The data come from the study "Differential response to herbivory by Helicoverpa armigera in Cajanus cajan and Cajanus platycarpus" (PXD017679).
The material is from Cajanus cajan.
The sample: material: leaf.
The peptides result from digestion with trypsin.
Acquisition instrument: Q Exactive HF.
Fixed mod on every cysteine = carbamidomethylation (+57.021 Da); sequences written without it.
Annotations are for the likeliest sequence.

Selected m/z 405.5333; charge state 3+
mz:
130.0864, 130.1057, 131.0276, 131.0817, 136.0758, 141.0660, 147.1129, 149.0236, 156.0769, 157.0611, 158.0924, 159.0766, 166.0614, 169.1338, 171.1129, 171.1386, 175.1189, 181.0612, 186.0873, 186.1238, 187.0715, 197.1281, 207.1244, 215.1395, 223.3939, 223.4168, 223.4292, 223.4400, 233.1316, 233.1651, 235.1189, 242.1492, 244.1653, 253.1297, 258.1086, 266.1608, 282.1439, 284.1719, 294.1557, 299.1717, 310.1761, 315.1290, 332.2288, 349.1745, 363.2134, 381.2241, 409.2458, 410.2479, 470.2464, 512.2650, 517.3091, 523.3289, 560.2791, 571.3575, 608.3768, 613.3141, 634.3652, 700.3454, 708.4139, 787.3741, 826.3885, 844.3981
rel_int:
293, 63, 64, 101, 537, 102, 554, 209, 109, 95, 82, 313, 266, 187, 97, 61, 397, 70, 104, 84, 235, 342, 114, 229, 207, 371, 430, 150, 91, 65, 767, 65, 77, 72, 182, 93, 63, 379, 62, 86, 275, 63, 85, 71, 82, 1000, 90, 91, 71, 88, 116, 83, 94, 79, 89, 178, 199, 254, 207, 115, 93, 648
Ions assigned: y1 +K = 147.1129; y2 +H = 284.1719; y3 +P = 381.2241; y4 +M = 512.2650; y5 +T = 613.3141; y6 +S = 700.3454; y7 +S = 787.3741; y8 +G = 844.3981; b3 +AGE = 258.1086; y1-NH3 = 130.0864; y2-H2O = 266.1608; y3-H2O = 363.2134; y8-H2O = 826.3885
Leading candidate: AGEIGSSTMPHK [99%]
Precursor mass error: +1.6 ppm; Explained intensity: 33%; Backbone bonds with an ion: 9 of 11; Protein: Adenylosuccinate lyase (KK1_029605, A0A151S1K5); Residues: 298-309; Measured neutral mass: 1213.578 Da